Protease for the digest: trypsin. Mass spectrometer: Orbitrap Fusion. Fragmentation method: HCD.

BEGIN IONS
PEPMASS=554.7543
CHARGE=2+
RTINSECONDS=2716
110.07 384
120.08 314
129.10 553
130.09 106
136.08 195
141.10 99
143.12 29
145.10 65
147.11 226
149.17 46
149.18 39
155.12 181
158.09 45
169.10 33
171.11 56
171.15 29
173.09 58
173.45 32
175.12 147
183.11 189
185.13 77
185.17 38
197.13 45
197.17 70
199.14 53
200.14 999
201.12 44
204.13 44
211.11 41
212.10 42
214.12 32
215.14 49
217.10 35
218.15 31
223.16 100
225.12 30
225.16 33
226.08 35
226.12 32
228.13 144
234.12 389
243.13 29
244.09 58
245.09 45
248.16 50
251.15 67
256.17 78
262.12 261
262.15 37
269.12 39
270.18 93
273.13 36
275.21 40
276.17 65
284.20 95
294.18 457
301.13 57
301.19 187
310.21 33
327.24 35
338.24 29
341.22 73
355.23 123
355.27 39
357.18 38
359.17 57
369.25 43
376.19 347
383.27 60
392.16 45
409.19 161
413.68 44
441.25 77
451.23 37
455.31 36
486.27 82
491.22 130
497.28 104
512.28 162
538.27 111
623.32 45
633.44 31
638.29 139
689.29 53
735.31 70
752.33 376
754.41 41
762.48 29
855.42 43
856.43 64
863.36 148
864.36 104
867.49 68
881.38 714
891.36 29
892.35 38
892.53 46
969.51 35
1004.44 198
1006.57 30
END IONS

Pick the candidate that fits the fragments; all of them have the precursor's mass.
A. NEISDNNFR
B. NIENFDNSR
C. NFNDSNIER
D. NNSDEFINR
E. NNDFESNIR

The answer is B, NIENFDNSR. The counts of b and y ions that match are 4 for A, 9 for B, 2 for C, 1 for D and 1 for E.

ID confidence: 99%
Fragment matches:
- immonium F, 120.08
- y1-17, 158.09
- y1, 175.12
- a2, 200.14
- b2-17, 211.11
- b2, 228.13
- y2, 262.15
- b3, 357.18
- y3-17, 359.17
- y3, 376.19
- y4, 491.22
- y5, 638.29
- y6-17, 735.31
- y6, 752.33
- y7-18, 863.36
- y7-17, 864.36
- y7, 881.38